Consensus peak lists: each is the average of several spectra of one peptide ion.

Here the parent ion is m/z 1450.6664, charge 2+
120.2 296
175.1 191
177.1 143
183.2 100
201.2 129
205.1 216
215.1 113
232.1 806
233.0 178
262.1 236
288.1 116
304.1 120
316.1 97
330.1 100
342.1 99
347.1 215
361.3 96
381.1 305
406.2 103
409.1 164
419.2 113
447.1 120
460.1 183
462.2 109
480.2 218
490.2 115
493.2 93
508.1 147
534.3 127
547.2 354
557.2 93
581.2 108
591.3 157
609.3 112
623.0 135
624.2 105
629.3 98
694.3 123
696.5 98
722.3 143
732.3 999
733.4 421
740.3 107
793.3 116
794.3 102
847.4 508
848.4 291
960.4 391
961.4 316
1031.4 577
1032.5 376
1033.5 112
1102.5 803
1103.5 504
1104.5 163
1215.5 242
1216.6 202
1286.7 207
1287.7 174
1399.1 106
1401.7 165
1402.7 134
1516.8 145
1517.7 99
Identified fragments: [(175.1, "y1"), (177.1, "a2"), (205.1, "b2"), (215.1, "y2-NH3"), (232.1, "y2"), (262.1, "b3"), (330.1, "y3-NH3"), (347.1, "y3"), (381.1, "a4"), (409.1, "b4"), (460.1, "y4"), (480.2, "a5"), (490.2, "b5-H2O"), (508.1, "b5"), (547.2, "y5"), (581.2, "a6"), (591.3, "b6-H2O"), (609.3, "b6"), (722.3, "b7-H2O"), (732.3, "y7"), (733.4, "y7 isotope"), (740.3, "b7"), (793.3, "b8-H2O"), (847.4, "y8"), (848.4, "y8 isotope"), (960.4, "y9"), (1031.4, "y10"), (1032.5, "y10 isotope"), (1102.5, "y11"), (1103.5, "y11 isotope"), (1215.5, "y12"), (1216.6, "y12 isotope"), (1286.7, "y13"), (1287.7, "y13 isotope"), (1401.7, "y14"), (1402.7, "y14 isotope")]
Leading candidate: GFGFVTMASQ(+0.98)DELDDAIAALDGQSLDGR
Assignment confidence: 0.90
Alternative assignments: GFGFVTMASQDELDDAIAALDGQ(+0.98)SLDGR, probability 0.10
Localization is not certain.
Modified residues: deamidation on Q10
Formula: C123H190N32O47S
Monoisotopic mass: 2899.3182 Da
Order taken from the database: G1-F2, A8-D14, G22-Q23

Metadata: Origin (species): Zea mays. Fragmentation by HCD. Expect fragment mass errors of up to 0.5 m/z.